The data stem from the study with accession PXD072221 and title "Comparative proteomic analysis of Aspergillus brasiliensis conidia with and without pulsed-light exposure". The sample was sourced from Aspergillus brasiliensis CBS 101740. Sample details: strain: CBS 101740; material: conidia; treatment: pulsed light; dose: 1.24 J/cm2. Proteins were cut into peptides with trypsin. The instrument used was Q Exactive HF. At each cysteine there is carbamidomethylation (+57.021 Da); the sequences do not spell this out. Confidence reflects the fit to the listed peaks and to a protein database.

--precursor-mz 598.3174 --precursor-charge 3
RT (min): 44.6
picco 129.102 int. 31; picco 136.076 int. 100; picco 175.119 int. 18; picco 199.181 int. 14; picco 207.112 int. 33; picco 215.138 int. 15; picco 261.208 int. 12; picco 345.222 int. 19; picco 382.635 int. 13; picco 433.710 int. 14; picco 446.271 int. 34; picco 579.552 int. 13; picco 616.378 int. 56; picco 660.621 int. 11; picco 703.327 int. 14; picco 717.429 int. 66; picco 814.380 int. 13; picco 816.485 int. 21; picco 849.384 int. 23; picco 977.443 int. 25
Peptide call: YASVHYGAQVTGITLGR
Conf.: 0.90
Bonds covered: 7 of 16
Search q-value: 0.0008
Organism: Aspergillus brasiliensis
Observed mass: 1791.930 Da
Order not fixed by the main ion series: Y1-A8, G12-I13, L15-G16
Interpreted peaks:
picco 129.102 int. 31 unknown; picco 136.076 int. 100 imm Y; picco 175.119 int. 18 y1; picco 199.181 int. 14 unknown; picco 207.112 int. 33 a2; picco 215.138 int. 15 int IT; picco 261.208 int. 12 unknown; picco 345.222 int. 19 y3; picco 382.635 int. 13 unknown; picco 433.710 int. 14 unknown; picco 446.271 int. 34 y4; picco 579.552 int. 13 unknown; picco 616.378 int. 56 y6; picco 660.621 int. 11 unknown; picco 703.327 int. 14 b6-H2O; picco 717.429 int. 66 y7; picco 814.380 int. 13 unknown; picco 816.485 int. 21 y8; picco 849.384 int. 23 b8; picco 977.443 int. 25 b9